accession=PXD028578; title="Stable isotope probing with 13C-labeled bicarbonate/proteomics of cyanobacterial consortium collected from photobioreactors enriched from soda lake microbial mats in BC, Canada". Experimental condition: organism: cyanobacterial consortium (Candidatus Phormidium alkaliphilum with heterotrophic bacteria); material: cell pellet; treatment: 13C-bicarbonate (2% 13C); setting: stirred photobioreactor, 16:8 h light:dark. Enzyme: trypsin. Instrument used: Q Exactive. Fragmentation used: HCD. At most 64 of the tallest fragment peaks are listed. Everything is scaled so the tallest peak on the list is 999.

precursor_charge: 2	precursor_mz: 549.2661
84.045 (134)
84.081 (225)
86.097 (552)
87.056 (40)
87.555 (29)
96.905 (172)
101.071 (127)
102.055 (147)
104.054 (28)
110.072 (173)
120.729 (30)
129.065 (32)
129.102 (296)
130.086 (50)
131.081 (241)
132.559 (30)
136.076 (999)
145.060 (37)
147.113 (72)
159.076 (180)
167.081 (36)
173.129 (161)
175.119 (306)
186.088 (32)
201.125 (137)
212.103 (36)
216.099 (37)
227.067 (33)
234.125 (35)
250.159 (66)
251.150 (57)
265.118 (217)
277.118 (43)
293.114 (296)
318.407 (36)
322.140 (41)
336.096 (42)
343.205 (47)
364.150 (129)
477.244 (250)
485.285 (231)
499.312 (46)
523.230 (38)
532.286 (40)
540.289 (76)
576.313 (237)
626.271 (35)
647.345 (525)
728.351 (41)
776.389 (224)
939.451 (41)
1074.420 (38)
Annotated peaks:
136.076: imm. Y
647.345: y6
175.119: y1
293.114: internal YE
477.244: y4
131.081: a2
576.313: y5
776.389: y7
265.118: internal YE-CO
159.076: b2
173.129: internal VT-CO
102.055: imm. E
201.125: internal VT
84.045: imm. E-H2O
364.150: internal AYE
939.451: y8
322.140: b3
87.056: imm. N
216.099: internal TN
Candidate sequences:
* SAYEAVTNSR: almost certain, 99%
Chemical formula: C45H72N14O18; Cleavages seen: 6 of 9; Order taken from the database: S1-A2, T7-S9